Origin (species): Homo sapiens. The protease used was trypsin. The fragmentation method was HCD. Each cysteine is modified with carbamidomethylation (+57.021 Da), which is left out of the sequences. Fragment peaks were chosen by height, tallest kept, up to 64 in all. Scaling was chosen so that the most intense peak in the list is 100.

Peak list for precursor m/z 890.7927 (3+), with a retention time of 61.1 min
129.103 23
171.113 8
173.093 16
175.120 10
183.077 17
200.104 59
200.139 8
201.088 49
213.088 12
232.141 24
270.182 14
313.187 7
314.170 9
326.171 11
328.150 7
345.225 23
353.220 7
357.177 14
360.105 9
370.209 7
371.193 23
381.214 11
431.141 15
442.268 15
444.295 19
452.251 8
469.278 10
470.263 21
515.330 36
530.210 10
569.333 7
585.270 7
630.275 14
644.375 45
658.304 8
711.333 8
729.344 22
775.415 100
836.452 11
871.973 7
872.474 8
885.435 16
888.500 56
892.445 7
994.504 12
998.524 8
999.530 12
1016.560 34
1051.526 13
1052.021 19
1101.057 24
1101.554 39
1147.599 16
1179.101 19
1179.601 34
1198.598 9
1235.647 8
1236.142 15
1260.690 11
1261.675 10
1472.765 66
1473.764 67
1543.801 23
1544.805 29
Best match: AQ[Deamidated]IGVVDDEAKAPDLMQIMEAVLGR
Confidence: 0.90
Lower-ranked matches: AQIGVVDDEAKAPDLMQIMEAVLGR with an M+1 precursor 0.05
The 1 Da shift has two readings: isotope or deamidation.
Modifications: deamidation on Q2; Chemical formula: C114H192N30O39S2; Calculated mass: 2669.3404 Da; Error: +5.9 ppm; Intensity explained: 80%; Protein match: Villin-like protein (VILL, O15195); Protein positions: 205-229; Residues whose order the peaks leave open: A1-Q2, D7-E9, P13-D14
Peak annotations for the leading candidate: {"171.113": "internal-IG", "173.093": "a2", "175.120": "y1", "183.077": "b2-H2O", "200.139": "internal-AK", "201.088": "b2", "213.088": "internal-PD", "232.141": "y2", "270.182": "internal-IGV", "314.170": "b3", "326.171": "internal-PDL", "345.225": "y3", "360.105": "internal-DDE", "371.193": "b4", "431.141": "internal-DDEA", "442.268": "a5", "444.295": "y4", "452.251": "b5-H2O", "470.263": "b5", "515.330": "y5", "569.333": "b6", "585.270": "internal-PDLMQ", "644.375": "y6", "775.415": "y7", "836.452": "y15++", "871.973": "y16++", "872.474": "y16++ isotope", "888.500": "y8", "999.530": "y9-NH3", "1016.560": "y9", "1051.526": "y19++", "1052.021": "y19++ isotope", "1101.057": "y20++", "1101.554": "y20++ isotope", "1147.599": "y10", "1179.101": "y22++", "1179.601": "y22++ isotope", "1198.598": "b12", "1235.647": "y23++", "1236.142": "y23++ isotope", "1260.690": "y11", "1472.765": "y13", "1473.764": "y13 isotope", "1543.801": "y14", "1544.805": "y14 isotope"}